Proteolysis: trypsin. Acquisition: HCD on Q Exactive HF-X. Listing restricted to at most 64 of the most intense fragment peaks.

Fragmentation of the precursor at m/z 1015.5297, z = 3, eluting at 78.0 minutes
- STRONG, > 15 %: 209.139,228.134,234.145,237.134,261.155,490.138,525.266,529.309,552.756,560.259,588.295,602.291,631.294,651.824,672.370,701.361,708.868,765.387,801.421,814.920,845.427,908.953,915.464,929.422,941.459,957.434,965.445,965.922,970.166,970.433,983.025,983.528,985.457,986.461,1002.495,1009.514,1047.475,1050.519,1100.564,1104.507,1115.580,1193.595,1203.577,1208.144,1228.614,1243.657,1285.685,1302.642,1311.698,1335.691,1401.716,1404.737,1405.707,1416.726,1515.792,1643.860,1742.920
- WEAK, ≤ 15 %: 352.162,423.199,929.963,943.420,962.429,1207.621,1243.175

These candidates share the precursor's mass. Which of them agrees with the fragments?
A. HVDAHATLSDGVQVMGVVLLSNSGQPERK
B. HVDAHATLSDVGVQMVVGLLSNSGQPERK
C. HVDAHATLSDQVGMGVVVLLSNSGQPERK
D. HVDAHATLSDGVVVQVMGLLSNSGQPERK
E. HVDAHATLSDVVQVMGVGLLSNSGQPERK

Candidate D.

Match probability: 90%
Assignments: 209.139 a2, 228.134 VQ internal, 237.134 b2, 352.162 b3, 423.199 b4, 529.309 y4, 552.756 b11²⁺, 560.259 b5, 602.291 b12²⁺, 631.294 b6, 651.824 b13²⁺, 701.361 b14²⁺, 708.868 y13²⁺, 765.387 b15²⁺, 801.421 y7, 814.920 b16²⁺, 845.427 b8, 908.953 b18²⁺, 915.464 y8, 1002.495 y9, 1009.514 precursor-H2O³⁺, 1047.475 b10, 1100.564 y21²⁺, 1104.507 b11, 1115.580 y10, 1203.577 b12, 1285.685 y12, 1302.642 b13, 1311.698 y25²⁺, 1401.716 b14, 1416.726 y13, 1515.792 y14, 1643.860 y15, 1742.920 y16